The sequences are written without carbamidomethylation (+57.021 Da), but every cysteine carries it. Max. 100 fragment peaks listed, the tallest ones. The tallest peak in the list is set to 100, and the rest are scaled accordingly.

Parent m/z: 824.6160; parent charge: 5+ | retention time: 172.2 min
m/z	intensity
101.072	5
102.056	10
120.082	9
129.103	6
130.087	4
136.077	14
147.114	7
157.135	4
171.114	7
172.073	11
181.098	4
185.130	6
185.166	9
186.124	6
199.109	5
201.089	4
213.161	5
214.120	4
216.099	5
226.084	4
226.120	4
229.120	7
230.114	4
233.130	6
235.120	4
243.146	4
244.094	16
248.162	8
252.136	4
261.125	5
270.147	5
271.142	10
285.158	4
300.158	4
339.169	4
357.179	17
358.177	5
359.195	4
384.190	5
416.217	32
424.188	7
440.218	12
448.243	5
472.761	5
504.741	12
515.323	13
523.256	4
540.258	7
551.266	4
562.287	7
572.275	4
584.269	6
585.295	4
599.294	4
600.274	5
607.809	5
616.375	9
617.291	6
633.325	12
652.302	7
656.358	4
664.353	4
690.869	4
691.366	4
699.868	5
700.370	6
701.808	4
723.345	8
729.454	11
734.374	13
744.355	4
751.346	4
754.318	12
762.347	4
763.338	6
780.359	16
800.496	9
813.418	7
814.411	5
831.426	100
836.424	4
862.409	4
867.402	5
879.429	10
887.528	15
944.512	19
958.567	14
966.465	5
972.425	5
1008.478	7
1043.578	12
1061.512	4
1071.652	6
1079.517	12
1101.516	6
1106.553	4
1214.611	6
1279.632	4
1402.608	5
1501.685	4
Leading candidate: QDLPYYVEALGNVVSNTQFAPHEFNEIVLPTANAETK
Estimated probability: 0.99
Error: +4.0 ppm
Share of listed intensity explained: 70%
Organism: Candida albicans
Measured neutral mass: 4118.044 Da
Fragment ions:
147.114: y1
248.162: y2
448.243: y4
562.287: y5
633.325: y6
734.374: y7
831.426: y8
416.217: y8^2
944.512: y9
472.761: y9^2
1043.578: y10
1279.632: y23^2
244.094: b2
357.179: b3
617.291: b5
780.359: b6
879.429: b7
1008.478: b8
1079.517: b9
129.103: y1-H2O
130.087: y1-NH3
359.195: y3-H2O
813.418: y8-H2O
226.084: b2-H2O
339.169: b3-H2O
600.274: b5-NH3
762.347: b6-H2O
763.338: b6-NH3
862.409: b7-NH3
1061.512: b9-H2O
101.072: a1
216.099: a2
157.135: int AL-CO
171.114: int LG
172.073: int GN
181.098: int PT-H2O
185.130: int AL
185.166: int IV-CO
186.124: int NV-CO
199.109: int PT
201.089: int EA
213.161: int IV
214.120: int NV
229.120: int DL
230.114: int TQ
233.130: int PY-CO
235.120: int PH
252.136: int PTA-H2O
261.125: int PY
270.147: int PTA
271.142: int GNV
285.158: int LGN
300.158: int VEA
384.190: int PTAN
424.188: int PYY
523.256: int PYYV
584.269: int PTANAE
652.302: int PYYVE
754.318: int PHEFNE
102.056: immonium E
120.082: immonium F
136.077: immonium Y

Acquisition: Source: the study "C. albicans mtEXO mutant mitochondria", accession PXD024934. Sample from Candida albicans. The sample: material: isolated mitochondria; extract: FASP trypsin digest. Enzyme: trypsin. Run on LTQ Orbitrap Elite, fragmented with HCD.